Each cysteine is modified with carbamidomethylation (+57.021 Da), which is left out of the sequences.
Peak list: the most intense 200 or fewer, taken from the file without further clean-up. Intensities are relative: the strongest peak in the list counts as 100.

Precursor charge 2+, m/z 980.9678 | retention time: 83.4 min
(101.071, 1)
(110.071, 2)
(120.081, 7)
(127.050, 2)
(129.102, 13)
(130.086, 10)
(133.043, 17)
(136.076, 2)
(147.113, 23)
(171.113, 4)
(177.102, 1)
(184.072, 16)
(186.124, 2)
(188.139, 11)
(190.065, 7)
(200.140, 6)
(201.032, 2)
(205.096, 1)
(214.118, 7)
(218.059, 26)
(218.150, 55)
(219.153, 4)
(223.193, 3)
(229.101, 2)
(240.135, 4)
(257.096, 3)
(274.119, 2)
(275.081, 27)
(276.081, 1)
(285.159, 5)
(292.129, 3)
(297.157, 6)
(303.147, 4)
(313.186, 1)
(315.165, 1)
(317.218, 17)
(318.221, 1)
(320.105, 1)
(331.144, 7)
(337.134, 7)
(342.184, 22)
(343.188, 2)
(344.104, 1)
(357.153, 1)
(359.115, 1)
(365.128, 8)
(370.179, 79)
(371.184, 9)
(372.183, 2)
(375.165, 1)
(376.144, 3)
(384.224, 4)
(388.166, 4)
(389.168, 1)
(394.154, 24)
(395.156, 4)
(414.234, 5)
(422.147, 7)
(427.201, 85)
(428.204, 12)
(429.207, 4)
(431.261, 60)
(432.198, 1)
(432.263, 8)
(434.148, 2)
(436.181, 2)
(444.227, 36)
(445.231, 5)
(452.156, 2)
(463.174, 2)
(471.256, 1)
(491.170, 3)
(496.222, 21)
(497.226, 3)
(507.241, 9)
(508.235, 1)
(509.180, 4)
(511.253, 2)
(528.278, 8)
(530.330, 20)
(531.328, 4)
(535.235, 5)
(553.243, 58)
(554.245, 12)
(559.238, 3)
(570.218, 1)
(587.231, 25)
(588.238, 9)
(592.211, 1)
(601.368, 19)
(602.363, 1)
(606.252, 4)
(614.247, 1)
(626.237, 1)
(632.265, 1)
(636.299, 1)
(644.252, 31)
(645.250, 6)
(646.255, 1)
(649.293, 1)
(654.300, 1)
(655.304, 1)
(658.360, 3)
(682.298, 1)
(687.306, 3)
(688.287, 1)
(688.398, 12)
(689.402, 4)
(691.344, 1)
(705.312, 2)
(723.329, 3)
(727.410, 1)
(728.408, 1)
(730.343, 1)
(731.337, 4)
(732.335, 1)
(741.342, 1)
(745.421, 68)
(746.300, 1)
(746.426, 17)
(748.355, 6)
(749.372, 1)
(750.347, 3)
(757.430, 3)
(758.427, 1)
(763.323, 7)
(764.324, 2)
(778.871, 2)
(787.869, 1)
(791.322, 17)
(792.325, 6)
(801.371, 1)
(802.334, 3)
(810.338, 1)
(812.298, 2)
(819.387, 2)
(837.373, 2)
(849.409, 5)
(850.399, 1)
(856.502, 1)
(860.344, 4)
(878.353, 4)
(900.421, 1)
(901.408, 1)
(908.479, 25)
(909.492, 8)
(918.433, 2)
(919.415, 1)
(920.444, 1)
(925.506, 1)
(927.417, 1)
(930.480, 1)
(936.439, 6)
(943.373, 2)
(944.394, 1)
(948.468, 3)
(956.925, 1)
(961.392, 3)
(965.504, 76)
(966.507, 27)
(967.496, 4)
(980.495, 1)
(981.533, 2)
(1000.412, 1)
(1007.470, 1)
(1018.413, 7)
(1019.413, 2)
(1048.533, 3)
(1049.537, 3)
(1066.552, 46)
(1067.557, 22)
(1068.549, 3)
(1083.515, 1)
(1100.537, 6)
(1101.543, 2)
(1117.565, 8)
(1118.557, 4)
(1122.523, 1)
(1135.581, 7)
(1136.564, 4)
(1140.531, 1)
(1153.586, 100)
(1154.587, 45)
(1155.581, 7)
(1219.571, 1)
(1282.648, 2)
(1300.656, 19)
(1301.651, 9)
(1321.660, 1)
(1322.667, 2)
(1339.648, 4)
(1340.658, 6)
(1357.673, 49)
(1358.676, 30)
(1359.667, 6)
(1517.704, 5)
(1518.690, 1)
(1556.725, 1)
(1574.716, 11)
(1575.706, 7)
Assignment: CLIGCGFSTGYGSAVNVAK
Reliability: 0.99
Formula: C84H133N23O27S2 | Precursor mass error: +1.4 ppm | Matched intensity: 59% | Precursor neutral mass: 1959.921 Da
Assignments: 120.081 immonium F | 129.102 y1-H2O | 130.086 y1-NH3 | 133.043 a1 | 136.076 immonium Y | 147.113 y1 | 171.113 internal-IG | 177.102 internal-GF-CO | 186.124 internal-VN-CO | 190.065 internal-GC-CO | 200.140 y2-H2O | 205.096 internal-GF | 214.118 internal-VN | 218.059 internal-GC | 218.150 y2 | 219.153 y2 M+1 | 274.119 b2 | 275.081 internal-GCG | 276.081 internal-GCG M+1 | 292.129 internal-GFS | 313.186 internal-VNV | 315.165 internal-GSAV | 317.218 y3 | 318.221 y3 M+1 | 331.144 internal-IGC | 365.128 internal-CGF | 384.224 internal-AVNV | 388.166 internal-IGCG | 389.168 internal-IGCG M+1 | 414.234 y4-NH3 | 422.147 internal-GCGF | 431.261 y4 | 432.263 y4 M+1 | 444.227 b4 | 445.231 b4 M+1 | 452.156 internal-CGFS | 530.330 y5 | 531.328 y5 M+1 | 601.368 y6 | 688.398 y7 | 689.402 y7 M+1 | 727.410 y8-H2O | 728.408 y8-H2O M+1 | 745.421 y8 | 746.426 y8 M+1 | 750.347 y15-H2O 2+ | 787.869 y16 2+ | 908.479 y9 | 965.504 y10 | 966.507 y10 M+1 | 1048.533 y11-H2O | 1049.537 y11-H2O M+1 | 1066.552 y11 | 1067.557 y11 M+1 | 1135.581 y12-H2O | 1136.564 y12-NH3 | 1153.586 y12 | 1154.587 y12 M+1 | 1155.581 y12 M+2 | 1282.648 y13-H2O | 1300.656 y13 | 1301.651 y13 M+1 | 1340.658 y14-NH3 | 1357.673 y14 | 1358.676 y14 M+1 | 1517.704 y15 | 1556.725 y16-H2O | 1574.716 y16 | 1575.706 y16 M+1

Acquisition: The analysed material came from Homo sapiens. The sample: material: liver tissue; method: LC-MS/MS, Q Exactive HF. Note that fragmentation was by HCD.